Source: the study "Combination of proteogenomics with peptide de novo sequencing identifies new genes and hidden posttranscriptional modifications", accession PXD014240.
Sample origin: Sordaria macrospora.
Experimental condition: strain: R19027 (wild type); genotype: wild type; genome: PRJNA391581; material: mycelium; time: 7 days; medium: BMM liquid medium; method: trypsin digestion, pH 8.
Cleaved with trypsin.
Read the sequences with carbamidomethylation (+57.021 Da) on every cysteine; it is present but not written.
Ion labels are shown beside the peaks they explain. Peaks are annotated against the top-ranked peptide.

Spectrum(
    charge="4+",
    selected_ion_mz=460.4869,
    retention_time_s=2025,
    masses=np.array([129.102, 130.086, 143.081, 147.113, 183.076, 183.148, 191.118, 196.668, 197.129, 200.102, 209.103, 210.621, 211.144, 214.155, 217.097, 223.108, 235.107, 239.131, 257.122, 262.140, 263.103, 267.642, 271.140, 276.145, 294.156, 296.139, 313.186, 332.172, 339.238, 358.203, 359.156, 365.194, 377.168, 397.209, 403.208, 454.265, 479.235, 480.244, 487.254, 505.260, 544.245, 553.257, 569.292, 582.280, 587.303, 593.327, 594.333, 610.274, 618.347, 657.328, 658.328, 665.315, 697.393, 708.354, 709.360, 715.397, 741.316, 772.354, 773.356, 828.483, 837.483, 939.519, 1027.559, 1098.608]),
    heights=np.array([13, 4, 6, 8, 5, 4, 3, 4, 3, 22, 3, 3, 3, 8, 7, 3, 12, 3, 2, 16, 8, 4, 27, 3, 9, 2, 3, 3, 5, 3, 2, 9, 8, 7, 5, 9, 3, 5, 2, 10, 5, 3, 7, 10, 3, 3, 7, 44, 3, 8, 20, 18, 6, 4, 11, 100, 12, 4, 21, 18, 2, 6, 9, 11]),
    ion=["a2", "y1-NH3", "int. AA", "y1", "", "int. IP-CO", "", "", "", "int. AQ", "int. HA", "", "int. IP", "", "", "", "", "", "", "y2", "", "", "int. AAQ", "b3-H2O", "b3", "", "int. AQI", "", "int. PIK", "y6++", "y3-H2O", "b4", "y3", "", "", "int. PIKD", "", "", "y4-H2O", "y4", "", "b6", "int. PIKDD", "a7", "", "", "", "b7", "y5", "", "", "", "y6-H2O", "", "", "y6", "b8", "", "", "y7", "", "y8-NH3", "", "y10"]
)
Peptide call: GVHAMGGMAAQIPIKDDK (secure)
Error: +0.3 ppm | Share of listed intensity explained: 66% | Backbone bonds with an ion: 12 of 17 | Taxon: Sordaria macrospora | Neutral mass: 1837.918 Da | Order taken from the database: G1-H3, M5-G6, A9-Q11
Further peaks fit a co-eluting peptide: FDLM[+15.9949]YSK (2+), giving 263.103 (b2) | 397.209 (y3) | 544.245 (y4) | 657.328 (y5) | 772.354 (y6)